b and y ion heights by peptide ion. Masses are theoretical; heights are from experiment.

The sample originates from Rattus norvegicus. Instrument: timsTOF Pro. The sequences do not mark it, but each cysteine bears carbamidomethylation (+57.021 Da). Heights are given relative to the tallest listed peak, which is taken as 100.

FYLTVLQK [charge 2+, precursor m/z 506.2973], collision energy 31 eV
-----
ion 388.255: 48 <y3>
ion 487.324: 70 <y4>
ion 588.372: 64 <y5>
ion 701.456: 100 <y6>
ion 864.519: 33 <y7>
-----

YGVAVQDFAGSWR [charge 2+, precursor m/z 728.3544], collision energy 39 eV
-----
ion 320.160: 13 <b3>
ion 391.198: 73 <b4>
ion 490.266: 28 <b5>
ion 505.252: 42 <y4>
ion 576.289: 63 <y5>
ion 618.325: 76 <b6>
ion 723.357: 20 <y6>
ion 838.384: 43 <y7>
ion 951.457: 20 <b9>
ion 966.443: 100 <y8>
ion 1065.511: 43 <y9>
ion 1136.548: 51 <y10>
-----

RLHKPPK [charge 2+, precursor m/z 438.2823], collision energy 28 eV
-----
ion 244.166: 50 <y2>
ion 270.192: 40 <b2>
ion 341.218: 100 <y3>
ion 407.251: 78 <b3>
ion 535.346: 98 <b4>
ion 632.399: 59 <b5>
ion 719.456: 36 <y6>
-----

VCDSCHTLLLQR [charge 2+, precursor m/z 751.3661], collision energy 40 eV
-----
ion 260.106: 30 <b2>
ion 375.133: 55 <b3>
ion 416.262: 49 <y3>
ion 462.165: 19 <b4>
ion 529.346: 96 <y4>
ion 622.196: 38 <b5>
ion 642.430: 79 <y5>
ion 743.477: 100 <y6>
ion 759.255: 50 <b6>
ion 860.303: 89 <b7>
ion 880.536: 70 <y7>
ion 973.387: 35 <b8>
ion 1040.567: 23 <y8>
ion 1086.471: 27 <b9>
ion 1127.599: 13 <y9>
ion 1199.555: 29 <b10>
ion 1242.626: 16 <y10>
ion 1327.613: 16 <b11>
-----

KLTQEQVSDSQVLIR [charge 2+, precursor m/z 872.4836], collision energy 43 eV
-----
ion 343.234: 66 <b3>
ion 401.287: 100 <y3>
ion 715.446: 90 <y6>
ion 827.462: 75 <b7>
ion 914.494: 31 <b8>
ion 917.505: 90 <y8>
ion 1016.573: 54 <y9>
ion 1144.632: 13 <y10>
ion 1244.612: 15 <b11>
ion 1273.675: 65 <y11>
-----

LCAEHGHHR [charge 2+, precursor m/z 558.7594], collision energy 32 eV
-----
ion 274.122: 79 <b2>
ion 449.237: 100 <y3>
ion 506.258: 12 <y4>
ion 611.261: 55 <b5>
ion 643.317: 63 <y5>
ion 772.360: 80 <y6>
ion 805.341: 77 <b7>
ion 843.397: 56 <y7>
ion 942.400: 60 <b8>
ion 1003.427: 23 <y8>
-----

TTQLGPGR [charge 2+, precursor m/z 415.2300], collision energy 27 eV
-----
ion 232.140: 5 <y2>
ion 329.193: 47 <y3>
ion 331.161: 15 <b3>
ion 386.215: 100 <y4>
ion 444.245: 18 <b4>
ion 499.299: 76 <y5>
ion 627.357: 59 <y6>
ion 728.405: 18 <y7>
-----

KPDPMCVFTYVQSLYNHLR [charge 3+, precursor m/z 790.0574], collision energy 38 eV
-----
ion 270.156: 53 <y4^2>
ion 341.182: 42 <b3>
ion 351.688: 72 <y5^2>
ion 365.157: 61 <b6^2>
ion 408.230: 41 <y6^2>
ion 425.262: 38 <y3>
ion 451.746: 80 <y7^2>
ion 515.775: 81 <y8^2>
ion 538.749: 47 <b9^2>
ion 539.305: 37 <y4>
ion 565.309: 44 <y9^2>
ion 620.280: 24 <b10^2>
ion 646.841: 48 <y10^2>
ion 669.815: 48 <b11^2>
ion 697.365: 45 <y11^2>
ion 702.368: 89 <y5>
ion 729.306: 43 <b6>
ion 770.899: 32 <y12^2>
ion 815.452: 41 <y6>
ion 828.374: 13 <b7>
ion 900.448: 36 <y14^2>
ion 902.484: 100 <y7>
ion 915.434: 20 <b15^2>
ion 975.443: 13 <b8>
ion 1014.495: 40 <y16^2>
ion 1030.543: 41 <y8>
ion 1076.490: 6 <b9>
ion 1120.535: 26 <y18^2>
ion 1129.611: 49 <y9>
ion 1239.554: 38 <b10>
ion 1292.675: 6 <y10>
ion 1338.622: 14 <b11>
-----

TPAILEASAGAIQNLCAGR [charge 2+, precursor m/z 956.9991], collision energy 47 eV
-----
ion 232.140: 61 <y2>
ion 270.145: 69 <b3>
ion 303.178: 46 <y3>
ion 383.229: 100 <b4>
ion 463.208: 41 <y4>
ion 496.313: 72 <b5>
ion 576.292: 59 <y5>
ion 625.356: 54 <b6>
ion 690.335: 30 <y6>
ion 696.393: 69 <b7>
ion 783.425: 33 <b8>
ion 818.394: 31 <y7>
ion 854.462: 37 <b9>
ion 911.483: 38 <b10>
ion 931.478: 29 <y8>
ion 982.520: 47 <b11>
ion 1002.515: 48 <y9>
ion 1059.536: 24 <y10>
ion 1130.573: 40 <y11>
ion 1217.606: 60 <y12>
ion 1223.663: 25 <b13>
ion 1288.643: 25 <y13>
ion 1417.685: 20 <y14>
ion 1530.769: 14 <y15>
-----

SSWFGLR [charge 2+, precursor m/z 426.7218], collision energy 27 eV
-----
ion 288.203: 87 <y2>
ion 345.224: 92 <y3>
ion 492.293: 100 <y4>
ion 678.372: 68 <y5>
ion 765.404: 58 <y6>
-----

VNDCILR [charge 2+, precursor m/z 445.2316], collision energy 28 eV
-----
ion 214.119: 56 <b2>
ion 288.203: 26 <y2>
ion 329.146: 46 <b3>
ion 401.287: 62 <y3>
ion 489.176: 22 <b4>
ion 561.318: 34 <y4>
ion 676.345: 67 <y5>
ion 790.388: 100 <y6>
-----